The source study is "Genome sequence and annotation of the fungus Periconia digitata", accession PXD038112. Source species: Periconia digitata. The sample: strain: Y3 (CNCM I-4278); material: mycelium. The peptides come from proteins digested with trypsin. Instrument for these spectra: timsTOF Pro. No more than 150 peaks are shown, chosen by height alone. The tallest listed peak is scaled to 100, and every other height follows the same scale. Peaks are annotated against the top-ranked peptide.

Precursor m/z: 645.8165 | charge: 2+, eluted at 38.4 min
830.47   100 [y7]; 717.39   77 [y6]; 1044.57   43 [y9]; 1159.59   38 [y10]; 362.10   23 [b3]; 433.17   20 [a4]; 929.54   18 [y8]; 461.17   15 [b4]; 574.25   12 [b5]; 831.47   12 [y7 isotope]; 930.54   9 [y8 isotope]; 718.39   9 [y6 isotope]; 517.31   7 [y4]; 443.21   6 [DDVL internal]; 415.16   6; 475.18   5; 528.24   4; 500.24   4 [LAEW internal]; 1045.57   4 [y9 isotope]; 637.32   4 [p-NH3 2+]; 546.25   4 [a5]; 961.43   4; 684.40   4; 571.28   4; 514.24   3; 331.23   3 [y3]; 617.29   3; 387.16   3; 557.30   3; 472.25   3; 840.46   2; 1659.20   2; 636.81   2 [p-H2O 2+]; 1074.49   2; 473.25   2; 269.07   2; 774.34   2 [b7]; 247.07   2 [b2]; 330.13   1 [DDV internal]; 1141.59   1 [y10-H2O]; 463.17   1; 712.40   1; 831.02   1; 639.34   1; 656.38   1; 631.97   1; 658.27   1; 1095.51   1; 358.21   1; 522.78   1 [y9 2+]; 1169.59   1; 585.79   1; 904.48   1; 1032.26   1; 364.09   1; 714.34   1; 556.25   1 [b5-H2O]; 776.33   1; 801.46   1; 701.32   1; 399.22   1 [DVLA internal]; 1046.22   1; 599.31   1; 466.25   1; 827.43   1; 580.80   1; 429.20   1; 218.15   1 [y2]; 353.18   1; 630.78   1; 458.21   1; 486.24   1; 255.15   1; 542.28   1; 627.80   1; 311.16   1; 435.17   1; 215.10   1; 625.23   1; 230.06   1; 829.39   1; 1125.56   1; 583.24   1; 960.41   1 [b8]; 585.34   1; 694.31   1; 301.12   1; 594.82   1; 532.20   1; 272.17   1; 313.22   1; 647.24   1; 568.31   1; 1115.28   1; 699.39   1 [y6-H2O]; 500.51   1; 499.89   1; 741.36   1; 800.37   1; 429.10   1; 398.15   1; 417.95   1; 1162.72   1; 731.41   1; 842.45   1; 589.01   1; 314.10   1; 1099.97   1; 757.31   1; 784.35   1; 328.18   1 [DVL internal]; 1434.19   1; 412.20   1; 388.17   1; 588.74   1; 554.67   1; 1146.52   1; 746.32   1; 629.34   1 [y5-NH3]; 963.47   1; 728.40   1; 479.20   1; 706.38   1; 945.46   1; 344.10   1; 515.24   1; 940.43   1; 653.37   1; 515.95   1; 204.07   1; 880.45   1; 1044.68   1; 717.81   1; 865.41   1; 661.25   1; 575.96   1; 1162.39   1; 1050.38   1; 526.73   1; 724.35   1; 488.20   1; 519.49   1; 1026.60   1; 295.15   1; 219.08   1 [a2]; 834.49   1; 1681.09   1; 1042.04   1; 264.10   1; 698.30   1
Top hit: MDDVLAEWLAK
Confidence: confident, 99%
Other candidates: none
Molecular formula: C58H91N13O18S; Calculated monoisotopic mass: 1289.6326 Da; Matched intensity: 76%; Backbone bonds with an ion: 8 of 10; From protein: 2,3-bisphosphoglycerate-independent phosphoglycerate mutase (PDIGIT_LOCUS12049, A0A9W4XPI4); Taxon: Periconia digitata; Observed mass: 1289.618 Da; Order not fixed by the main ion series: A6-E7, A10-K11